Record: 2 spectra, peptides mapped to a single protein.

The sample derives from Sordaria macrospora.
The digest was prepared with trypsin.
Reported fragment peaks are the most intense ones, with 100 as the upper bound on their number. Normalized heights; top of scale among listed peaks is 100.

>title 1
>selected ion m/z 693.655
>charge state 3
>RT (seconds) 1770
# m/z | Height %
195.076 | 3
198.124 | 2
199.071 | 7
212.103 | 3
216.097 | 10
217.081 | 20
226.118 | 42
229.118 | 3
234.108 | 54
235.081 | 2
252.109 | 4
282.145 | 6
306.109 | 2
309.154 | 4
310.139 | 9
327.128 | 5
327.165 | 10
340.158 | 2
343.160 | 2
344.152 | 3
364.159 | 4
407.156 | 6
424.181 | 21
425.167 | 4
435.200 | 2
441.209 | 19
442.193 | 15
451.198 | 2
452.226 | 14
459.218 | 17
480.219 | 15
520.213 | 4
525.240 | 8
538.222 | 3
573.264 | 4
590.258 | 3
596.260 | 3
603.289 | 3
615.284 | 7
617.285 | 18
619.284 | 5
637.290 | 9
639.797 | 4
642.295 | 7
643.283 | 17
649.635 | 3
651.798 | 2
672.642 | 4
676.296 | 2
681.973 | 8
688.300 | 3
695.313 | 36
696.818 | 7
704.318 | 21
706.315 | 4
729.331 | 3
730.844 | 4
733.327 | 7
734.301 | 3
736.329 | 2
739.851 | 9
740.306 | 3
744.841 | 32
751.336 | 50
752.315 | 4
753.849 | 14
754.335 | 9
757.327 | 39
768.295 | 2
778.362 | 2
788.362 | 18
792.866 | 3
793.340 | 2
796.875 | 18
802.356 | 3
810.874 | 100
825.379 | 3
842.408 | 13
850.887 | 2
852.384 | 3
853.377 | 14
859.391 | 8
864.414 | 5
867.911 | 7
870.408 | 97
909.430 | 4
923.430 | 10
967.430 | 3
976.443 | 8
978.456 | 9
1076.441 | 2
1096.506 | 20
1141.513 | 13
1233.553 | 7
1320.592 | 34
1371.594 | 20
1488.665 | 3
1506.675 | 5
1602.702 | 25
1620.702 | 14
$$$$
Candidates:
  IDNHYNIPEHSSVNPQTN, 99%
Labelled peaks: int. PQ-CO at 198.124, int. NP at 212.103, y2-H2O at 216.097, y2-NH3 at 217.081, int. PQ at 226.118, b2 at 229.118, y2 at 234.108, int. NH at 252.109, int. PQT-H2O at 309.154, int. PQT at 327.165, b3 at 343.160, y3-H2O at 344.152, int. PEH at 364.159, y4-H2O at 441.209, y4-NH3 at 442.193, a4 at 452.226, y4 at 459.218, b4 at 480.219, int. PEHSS at 538.222, y5 at 573.264, a5 at 615.284, b10++ at 617.285, int. PEHSSV at 637.290, b5 at 643.283, b11-H2O++ at 651.798, b12-H2O++ at 695.313, b12++ at 704.318, a6 at 729.331, b6-NH3 at 740.306, b13-H2O++ at 744.841, b13++ at 753.849, b6 at 757.327, b14-NH3++ at 802.356, b14++ at 810.874, b15-NH3++ at 850.887, b7-NH3 at 853.377, b15++ at 859.391, b7 at 870.408, b16++ at 923.430, b9 at 1096.506, b10 at 1233.553, b11 at 1320.592

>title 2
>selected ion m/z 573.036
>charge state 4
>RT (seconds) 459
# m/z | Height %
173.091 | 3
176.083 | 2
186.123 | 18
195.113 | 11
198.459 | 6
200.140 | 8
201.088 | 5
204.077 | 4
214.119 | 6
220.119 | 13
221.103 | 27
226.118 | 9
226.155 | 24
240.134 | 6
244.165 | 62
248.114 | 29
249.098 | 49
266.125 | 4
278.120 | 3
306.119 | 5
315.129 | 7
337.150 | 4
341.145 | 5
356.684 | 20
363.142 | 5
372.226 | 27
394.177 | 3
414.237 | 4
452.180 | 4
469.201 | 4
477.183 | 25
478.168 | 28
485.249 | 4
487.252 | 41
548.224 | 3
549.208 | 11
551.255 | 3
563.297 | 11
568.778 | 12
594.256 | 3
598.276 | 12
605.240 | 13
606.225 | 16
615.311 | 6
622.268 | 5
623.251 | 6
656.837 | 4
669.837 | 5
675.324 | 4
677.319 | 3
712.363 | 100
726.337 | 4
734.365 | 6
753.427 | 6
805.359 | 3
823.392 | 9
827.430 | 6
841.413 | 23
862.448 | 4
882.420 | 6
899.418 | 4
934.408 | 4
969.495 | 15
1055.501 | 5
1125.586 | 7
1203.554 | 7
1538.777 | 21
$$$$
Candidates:
  QHGGDAGKAENVGVKEPQN[Deamidated]GAPK, 98%
Labelled peaks: int. AE-CO at 173.091, int. GK at 186.123, int. KA at 200.140, int. AE at 201.088, int. NV at 214.119, int. PQ at 226.118, y2-H2O at 226.155, y2 at 244.165, b2-H2O at 248.114, b2-NH3 at 249.098, b2 at 266.125, b3-NH3 at 306.119, int. AEN at 315.129, int. PQN[Deamidated] at 341.145, y7++ at 356.684, b4-NH3 at 363.142, y4 at 372.226, int. GVKE at 414.237, int. PQN[Deamidated]GA at 469.201, b5-H2O at 477.183, b5-NH3 at 478.168, y9++ at 485.249, y5 at 487.252, b6-H2O at 548.224, b6-NH3 at 549.208, y11++ at 563.297, precursor-NH3++++ at 568.778, y6-NH3 at 598.276, b7-H2O at 605.240, b7-NH3 at 606.225, y6 at 615.311, b7 at 623.251, y7 at 712.363, y14++ at 734.365, b9-NH3 at 805.359, y8-H2O at 823.392, y8 at 841.413, y17++ at 862.448, b10-NH3 at 934.408, y9 at 969.495, y11 at 1125.586, b13-H2O at 1203.554, y15 at 1538.777

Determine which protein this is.
Uncharacterized protein (SMACR_05340, A0A8S8ZSR6).

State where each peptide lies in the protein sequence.
IDNHYNIPEHSSVNPQTN (132-149), QHGGDAGKAENVGVKEPQNGAPK (334-356).

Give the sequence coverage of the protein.
Residue count: 41 covered of 442 total (9%).